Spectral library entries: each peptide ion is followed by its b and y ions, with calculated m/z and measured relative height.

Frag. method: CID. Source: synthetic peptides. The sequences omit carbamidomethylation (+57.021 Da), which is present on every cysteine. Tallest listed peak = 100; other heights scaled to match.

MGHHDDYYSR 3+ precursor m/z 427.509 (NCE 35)
175.1190:5% <y1>
189.0692:1% <b2>
213.1108:2% <y3²⁺>
232.0972:1% <b4²⁺>
262.1510:12% <y2>
289.6106:7% <b5²⁺>
294.6425:2% <y4²⁺>
326.1281:1% <b3>
347.1241:17% <b6²⁺>
352.1559:1% <y5²⁺>
409.6694:1% <y6²⁺>
425.2143:1% <y3>
463.1870:2% <b4>
478.1989:8% <y7²⁺>
510.1874:5% <b8²⁺>
546.7283:12% <y8²⁺>
553.7034:1% <b9²⁺>
575.2390:100% <y9²⁺>
578.2140:1% <b5>
588.2776:18% <y4>
693.2409:4% <b6>
703.3046:6% <y5>
818.3315:3% <y6>
856.3043:2% <b7>
955.3904:4% <y7>
1019.3676:1% <b8>

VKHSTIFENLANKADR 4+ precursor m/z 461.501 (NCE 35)
151.4254:1% <b4³⁺>
175.1190:7% <y1>
181.0951:1% <y3²⁺>
183.1184:1% <b3²⁺>
185.1079:19% <b5³⁺>
225.4575:1% <y6³⁺>
226.6344:3% <b4²⁺>
228.1707:2% <b2>
245.1426:2% <y4²⁺>
263.1522:1% <y7³⁺>
277.1583:8% <b5²⁺>
290.1459:3% <y2>
314.8396:1% <b8³⁺>
337.6826:3% <y6²⁺>
344.1807:1% <y9³⁺>
361.1830:12% <y3>
365.2296:2% <b3>
390.5486:2% <b10³⁺>
393.2035:40% <y10³⁺>
394.2247:13% <y7²⁺>
407.2345:9% <b7²⁺>
414.2277:1% <b11³⁺>
430.8982:4% <y11³⁺>
451.2462:15% <y8²⁺>
452.2420:2% <b12³⁺>
452.2616:2% <b4>
464.5808:1% <y12³⁺>
489.2780:9% <y4>
494.9403:1% <b13³⁺>
518.6193:2% <b14³⁺>
528.7773:7% <b9²⁺>
553.3093:5% <b5>
556.9617:10% <b15³⁺>
585.3193:12% <b10²⁺>
589.3016:100% <y10²⁺>
603.3209:11% <y5>
620.8379:7% <b11²⁺>
645.8437:16% <y11²⁺>
666.3933:7% <b6>
674.3580:5% <y6>
677.8593:2% <b12²⁺>
696.3675:3% <y12²⁺>
739.8835:2% <y13²⁺>
741.9068:1% <b13²⁺>
777.4254:1% <b14²⁺>
787.4421:1% <y7>
808.4130:1% <y14²⁺>
813.4617:1% <b7>
872.4604:1% <y15²⁺>
901.4850:1% <y8>
942.5043:1% <b8>
1030.5276:1% <y9>
1056.5472:1% <b9>
1240.6685:1% <b11>

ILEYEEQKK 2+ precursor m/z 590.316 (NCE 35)
227.1754:27% <b2>
275.2078:5% <y2>
331.1794:1% <y5²⁺>
356.2180:11% <b3>
403.2664:6% <y3>
412.7111:4% <y6²⁺>
477.2324:32% <y7²⁺>
517.2637:2% <b8²⁺>
519.2813:4% <b4>
532.3090:14% <y4>
533.7744:79% <y8²⁺>
648.3239:3% <b5>
661.3515:22% <y5>
777.3665:4% <b6>
824.4149:64% <y6>
905.4251:6% <b7>
953.4575:100% <y7>
1033.5200:5% <b8>
1066.5415:9% <y8>

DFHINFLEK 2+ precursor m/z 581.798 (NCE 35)
257.1264:1% <b4²⁺>
263.1026:1% <b2>
276.1554:3% <y2>
314.1479:1% <b5²⁺>
382.2211:10% <y6²⁺>
387.6821:1% <b6²⁺>
389.2395:2% <y3>
400.1616:20% <b3>
444.2242:1% <b7²⁺>
450.7505:100% <y7²⁺>
508.7455:1% <b8²⁺>
513.2456:8% <b4>
524.2847:46% <y8²⁺>
536.3079:4% <y4>
627.2885:2% <b5>
650.3508:28% <y5>
763.4349:41% <y6>
774.3569:5% <b6>
887.4410:6% <b7>
900.4938:9% <y7>
1016.4836:7% <b8>
1047.5621:1% <y8>